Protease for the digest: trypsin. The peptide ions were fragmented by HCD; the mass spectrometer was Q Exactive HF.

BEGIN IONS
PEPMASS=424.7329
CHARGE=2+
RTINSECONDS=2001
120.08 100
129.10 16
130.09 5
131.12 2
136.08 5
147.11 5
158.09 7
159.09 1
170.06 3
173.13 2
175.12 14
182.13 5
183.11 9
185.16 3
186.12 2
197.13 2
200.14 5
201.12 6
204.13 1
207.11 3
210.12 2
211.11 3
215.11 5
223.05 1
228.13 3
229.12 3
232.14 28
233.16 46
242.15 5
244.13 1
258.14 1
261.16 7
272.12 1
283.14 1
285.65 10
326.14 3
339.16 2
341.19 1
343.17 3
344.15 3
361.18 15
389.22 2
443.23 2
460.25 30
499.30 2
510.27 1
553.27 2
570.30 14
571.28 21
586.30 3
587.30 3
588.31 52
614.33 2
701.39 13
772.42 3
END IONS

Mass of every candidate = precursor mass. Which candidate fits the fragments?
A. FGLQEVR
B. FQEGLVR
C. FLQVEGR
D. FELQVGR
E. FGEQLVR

Answer: C
Matching b and y ions: 2 for A, 2 for B, 8 for C, 3 for D and 2 for E.

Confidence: firm
Assigned peaks: {"120.08": "immonium F", "588.31": "y5", "233.16": "a2", "460.25": "y4", "232.14": "y2", "571.28": "y5-NH3", "361.18": "y3", "570.30": "y5-H2O", "175.12": "y1", "701.39": "y6", "285.65": "y5-H2O^2", "158.09": "y1-NH3", "261.16": "b2", "201.12": "int(VE-CO)", "215.11": "y2-NH3", "242.15": "int(LQ)", "200.14": "int(QV-CO)", "343.17": "y3-H2O", "344.15": "y3-NH3", "211.11": "int(VE-H2O)", "228.13": "int(QV)", "229.12": "int(VE)", "443.23": "y4-NH3", "389.22": "b3"}